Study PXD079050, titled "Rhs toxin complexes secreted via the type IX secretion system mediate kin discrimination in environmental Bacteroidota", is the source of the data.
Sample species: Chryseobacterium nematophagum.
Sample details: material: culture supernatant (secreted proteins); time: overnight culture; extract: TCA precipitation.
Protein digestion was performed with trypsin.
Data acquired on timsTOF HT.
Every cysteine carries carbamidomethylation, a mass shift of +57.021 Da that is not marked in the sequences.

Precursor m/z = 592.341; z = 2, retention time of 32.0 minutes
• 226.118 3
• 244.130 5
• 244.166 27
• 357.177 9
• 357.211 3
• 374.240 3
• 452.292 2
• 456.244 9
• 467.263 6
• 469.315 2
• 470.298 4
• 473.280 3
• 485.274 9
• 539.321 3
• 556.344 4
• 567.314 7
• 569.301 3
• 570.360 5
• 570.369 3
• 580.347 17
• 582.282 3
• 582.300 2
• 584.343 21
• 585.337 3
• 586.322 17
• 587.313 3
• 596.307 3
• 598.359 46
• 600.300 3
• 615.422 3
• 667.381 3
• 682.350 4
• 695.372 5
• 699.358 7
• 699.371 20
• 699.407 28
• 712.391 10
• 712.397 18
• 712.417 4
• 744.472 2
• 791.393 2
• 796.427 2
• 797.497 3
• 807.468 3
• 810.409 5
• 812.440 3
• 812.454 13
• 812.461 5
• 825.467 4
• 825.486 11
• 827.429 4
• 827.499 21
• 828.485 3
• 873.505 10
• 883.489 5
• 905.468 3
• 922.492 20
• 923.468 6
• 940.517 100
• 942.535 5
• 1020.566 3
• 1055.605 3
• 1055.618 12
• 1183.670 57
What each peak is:
y2 +PK	244.166
y5 +NLD	586.322
y6 +I	699.407
y7 +K	827.499
y8 +D	942.535
y9 +L	1055.605
b4	357.177
b5 +K	485.274
b6 +I	598.359
b7 +N	712.397
b8 +L	825.486
b9 +D	940.517
y5-NH3	569.301
b5-H2O	467.263
b6-H2O	580.347
b7-NH3	695.372
b8-H2O	807.468
b9-H2O	922.492
b9-NH3	923.468
a6	570.360
parent	1183.670
int. DK	244.130
int. INLD	456.244
int. KINL	469.315
int. LDKI	470.298
Proposed sequence: GALDKINLDPK
ID confidence: 0.99
Mods: none | Chemical formula: C52H90N14O17 | Theoretical neutral mass: 1182.6608 Da | Explained intensity: 69% | Residues the ladder does not order: G1-A2, P10-K11